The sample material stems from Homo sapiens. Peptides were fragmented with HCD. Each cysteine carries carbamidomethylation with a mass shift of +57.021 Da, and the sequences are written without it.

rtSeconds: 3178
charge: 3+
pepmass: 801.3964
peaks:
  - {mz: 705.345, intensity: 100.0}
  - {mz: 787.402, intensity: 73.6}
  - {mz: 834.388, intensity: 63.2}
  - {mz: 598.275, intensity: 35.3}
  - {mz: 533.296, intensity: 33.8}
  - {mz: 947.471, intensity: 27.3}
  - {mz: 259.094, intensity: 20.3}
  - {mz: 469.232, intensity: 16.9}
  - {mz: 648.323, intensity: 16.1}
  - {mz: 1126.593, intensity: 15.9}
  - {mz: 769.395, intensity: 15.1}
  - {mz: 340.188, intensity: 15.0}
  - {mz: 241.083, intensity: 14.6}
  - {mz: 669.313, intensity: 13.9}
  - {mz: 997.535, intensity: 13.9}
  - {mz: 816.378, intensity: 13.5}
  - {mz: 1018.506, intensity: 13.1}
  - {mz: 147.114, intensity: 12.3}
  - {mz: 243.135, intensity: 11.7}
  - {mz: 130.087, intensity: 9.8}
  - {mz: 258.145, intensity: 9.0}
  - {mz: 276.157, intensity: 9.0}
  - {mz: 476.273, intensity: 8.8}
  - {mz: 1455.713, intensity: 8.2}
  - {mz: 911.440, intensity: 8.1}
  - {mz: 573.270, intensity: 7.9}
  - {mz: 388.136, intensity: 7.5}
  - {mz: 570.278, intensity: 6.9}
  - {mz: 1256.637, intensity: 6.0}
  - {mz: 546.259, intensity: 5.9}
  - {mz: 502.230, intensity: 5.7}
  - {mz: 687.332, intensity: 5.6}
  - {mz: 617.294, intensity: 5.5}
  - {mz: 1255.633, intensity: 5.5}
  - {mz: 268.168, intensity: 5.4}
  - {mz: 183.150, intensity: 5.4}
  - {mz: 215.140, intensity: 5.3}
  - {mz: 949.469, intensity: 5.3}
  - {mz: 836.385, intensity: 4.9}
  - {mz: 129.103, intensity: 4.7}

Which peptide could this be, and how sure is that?
* APVSFDGLPLEEEALEGDGSLEK | 99%

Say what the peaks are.
129.103 y1-H2O | 130.087 y1-NH3 | 147.114 y1 | 215.140 internal LE-CO | 241.083 internal EE-H2O | 243.135 internal LE | 258.145 y2-H2O | 259.094 internal EE | 268.168 b3 | 276.157 y2 | 340.188 internal PLE | 388.136 internal EEE | 469.232 internal PLEE | 476.273 y4 | 533.296 y5 | 546.259 internal PVSFD | 598.275 internal PLEEE | 617.294 b6 | 648.323 y6 | 669.313 internal PLEEEA | 687.332 y7-H2O | 705.345 y7 | 769.395 b8-H2O | 787.402 b8 | 816.378 y8-H2O | 834.388 y8 | 947.471 y9 | 997.535 b10 | 1018.506 y10 | 1126.593 b11 | 1255.633 b12 | 1256.637 b12 isotope | 1455.713 b14

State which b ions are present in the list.
b3, b6, b8, b10, b11, b12 and b14.

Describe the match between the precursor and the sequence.
Using the theoretical m/z of 801.3918, one obtains an error of +5.7 ppm.